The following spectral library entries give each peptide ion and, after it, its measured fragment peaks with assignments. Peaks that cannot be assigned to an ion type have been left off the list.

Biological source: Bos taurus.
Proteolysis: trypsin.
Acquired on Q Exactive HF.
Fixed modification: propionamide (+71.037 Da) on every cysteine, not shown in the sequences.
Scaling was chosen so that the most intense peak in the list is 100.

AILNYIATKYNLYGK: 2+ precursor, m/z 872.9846
{129.102, 28} "y1-H2O"
{136.076, 63} "Imm-Y"
{147.112, 44} "y1"
{157.133, 76} "a2"
{185.129, 96} "b2"
{204.134, 38} "y2"
{228.133, 52} "internal LN"
{298.212, 28} "b3"
{391.198, 37} "internal LNY"
{575.321, 41} "b5"
{724.383, 42} "y12++"
{757.389, 32} "y6"
{780.920, 35} "y13++"
{986.540, 30} "y8"
{1057.555, 100} "y9"
{1170.652, 49} "y10"
{1333.722, 31} "y11"
How sure: high

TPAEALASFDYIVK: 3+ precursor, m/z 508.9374
{120.081, 100} "Imm-F"
{129.103, 15} "y1-H2O"
{130.086, 19} "y1-NH3"
{136.076, 44} "Imm-Y"
{147.113, 32} "y1"
{207.113, 28} "internal SF-CO"
{235.106, 12} "internal SF"
{246.181, 29} "y2"
{270.143, 8} "b3"
{279.098, 14} "internal DY"
{298.142, 17} "internal PAE"
{359.265, 10} "y3"
{369.177, 35} "internal PAEA"
{392.181, 14} "internal DYI"
{392.712, 10} "y6++"
{399.188, 15} "b4"
{452.213, 18} "b5-H2O"
{470.224, 41} "b5"
{482.258, 15} "internal PAEAL"
{522.325, 27} "y4"
{555.314, 12} "a6"
{565.295, 28} "b6-H2O"
{583.307, 27} "b6"
{637.353, 52} "y5"
{654.345, 17} "b7"
{784.428, 25} "y6"
{871.451, 30} "y7"
How sure: high

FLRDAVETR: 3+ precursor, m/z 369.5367
{84.045, 9} "Imm-E-H2O"
{86.097, 58} "Imm-L/I"
{102.055, 15} "Imm-E"
{120.081, 100} "Imm-F"
{158.092, 9} "y1-NH3"
{175.119, 22} "y1"
{233.164, 8} "a2"
{276.167, 59} "y2"
{387.197, 17} "y3-H2O"
{405.208, 63} "y3"
{423.726, 23} "y7++"
{471.258, 8} "y8-H2O++"
{480.266, 43} "y8++"
{504.279, 11} "y4"
{532.291, 11} "b4"
{603.325, 33} "b5"
How sure: high